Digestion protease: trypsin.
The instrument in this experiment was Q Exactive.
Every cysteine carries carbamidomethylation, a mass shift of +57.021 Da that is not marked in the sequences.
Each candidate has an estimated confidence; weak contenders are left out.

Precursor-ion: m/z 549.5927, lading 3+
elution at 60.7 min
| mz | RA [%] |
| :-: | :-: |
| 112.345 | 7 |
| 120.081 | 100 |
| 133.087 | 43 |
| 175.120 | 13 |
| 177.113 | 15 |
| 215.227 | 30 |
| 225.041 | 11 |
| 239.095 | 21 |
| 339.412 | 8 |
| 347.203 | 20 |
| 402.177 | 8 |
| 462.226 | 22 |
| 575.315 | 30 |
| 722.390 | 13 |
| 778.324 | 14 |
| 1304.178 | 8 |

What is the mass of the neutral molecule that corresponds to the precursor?
First m/z − 1.00728, then × 3: 1645.756 Da.

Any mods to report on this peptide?
No, nothing to report.

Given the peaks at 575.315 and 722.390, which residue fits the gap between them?
A difference of 147.075 is observed; it matches phenylalanine (F), residue mass 147.068.

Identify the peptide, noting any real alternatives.
THYFDNFFLDATR 99%

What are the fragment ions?
120.08: immonium F | 175.12: y1 | 347.20: y3 | 402.18: b3 | 462.23: y4 | 575.32: y5 | 722.39: y6 | 778.32: b6

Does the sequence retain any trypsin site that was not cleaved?
The peptide contains none.

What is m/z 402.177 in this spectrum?
The ion b3 accounts for m/z 402.177: the first 3 residues (THY), charge 1+.

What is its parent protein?
Putative S-adenosyl-L-methionine-dependent methyltransferase Rv0731c (Rv0731c, P9WFI5), residues 91 to 103.